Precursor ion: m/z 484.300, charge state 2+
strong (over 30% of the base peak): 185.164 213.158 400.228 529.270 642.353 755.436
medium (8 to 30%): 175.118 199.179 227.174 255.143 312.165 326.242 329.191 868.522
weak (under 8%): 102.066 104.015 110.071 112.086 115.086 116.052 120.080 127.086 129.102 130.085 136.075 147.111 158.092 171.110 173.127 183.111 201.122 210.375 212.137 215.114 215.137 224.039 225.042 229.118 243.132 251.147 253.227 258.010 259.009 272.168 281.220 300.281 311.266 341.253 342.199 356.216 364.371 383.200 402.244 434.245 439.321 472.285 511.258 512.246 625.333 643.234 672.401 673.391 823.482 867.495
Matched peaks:
- y1, 175.118
- y2, 272.168
- y3, 329.191
- y4, 400.228
- y5, 529.270
- y6, 642.353
- y7, 755.436
- y8, 868.522
- b2, 213.158
- b3, 326.242
- b4, 439.321
- y1-NH3, 158.092
- y2-NH3, 255.143
- y3-NH3, 312.165
- y4-NH3, 383.200
- y5-H2O, 511.258
- y5-NH3, 512.246
- y6-NH3, 625.333
- a2, 185.164
- LL-CO internal, 199.179
- LE-CO internal, 215.137
- LL internal, 227.174
- LE internal, 243.132
- LLE internal, 356.216
- imm R-NH3, 112.086
Top hit: VLLLEAGPR
Posterior probability: 0.99
Modified residues: none; Elemental formula: C44H78N12O12; Calculated monoisotopic mass: 966.5862 Da; Backbone bonds with an ion: 8 of 8; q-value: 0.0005; Precursor neutral mass: 966.585 Da

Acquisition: The enzyme used for digestion was trypsin. What were the spectra measured on? Q Exactive HF-X.